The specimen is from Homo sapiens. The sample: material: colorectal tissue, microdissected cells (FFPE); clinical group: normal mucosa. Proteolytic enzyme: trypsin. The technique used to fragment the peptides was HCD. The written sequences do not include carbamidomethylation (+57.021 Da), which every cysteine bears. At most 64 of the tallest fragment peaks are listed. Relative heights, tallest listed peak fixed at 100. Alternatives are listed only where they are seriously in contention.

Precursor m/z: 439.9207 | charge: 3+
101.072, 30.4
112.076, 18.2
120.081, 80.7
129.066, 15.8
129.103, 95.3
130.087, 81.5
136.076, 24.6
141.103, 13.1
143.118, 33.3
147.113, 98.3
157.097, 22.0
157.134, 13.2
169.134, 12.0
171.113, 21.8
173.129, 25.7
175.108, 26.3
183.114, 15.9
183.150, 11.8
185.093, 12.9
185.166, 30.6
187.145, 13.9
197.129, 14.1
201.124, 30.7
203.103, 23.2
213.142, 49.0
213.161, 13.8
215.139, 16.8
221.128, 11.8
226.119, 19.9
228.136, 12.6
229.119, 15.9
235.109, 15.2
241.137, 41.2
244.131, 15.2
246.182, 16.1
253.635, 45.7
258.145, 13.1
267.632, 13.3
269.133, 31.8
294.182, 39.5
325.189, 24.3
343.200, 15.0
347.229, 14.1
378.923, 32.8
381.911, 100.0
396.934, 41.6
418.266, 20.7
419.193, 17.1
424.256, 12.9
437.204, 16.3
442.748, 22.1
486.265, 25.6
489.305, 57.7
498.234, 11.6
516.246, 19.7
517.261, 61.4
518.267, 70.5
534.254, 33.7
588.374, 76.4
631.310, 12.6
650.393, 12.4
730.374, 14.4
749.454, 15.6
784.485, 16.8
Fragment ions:
147.113 y1
246.182 y2
347.229 y3
418.266 y4
489.305 y5
588.374 y6
784.485 y8
203.103 b2
437.204 b4
534.254 b5
631.310 b6
730.374 b7
129.103 y1-H2O
130.087 y1-NH3
201.124 y4-NH3^2+
185.093 b2-H2O
419.193 b4-H2O
516.246 b5-H2O
175.108 a2
226.119 internal AAT-H2O
244.131 internal AAT
294.182 internal PPV
343.200 internal VAAT
120.081 Imm-F
Likeliest peptide: TTFSPPVVAATVK
Est. probability: 99%
Modified residues: none
Elemental formula: C61H100N14O18
Calculated mass: 1316.7340 Da
Error: +4.7 ppm
Matched intensity: 45%
From protein: Rap1 GTPase-activating protein 2 (RAP1GAP2, Q684P5)
Protein positions: 541-553
Taxon: Homo sapiens
Measured neutral mass: 1316.740 Da
Stretches of unproven order: F3-S4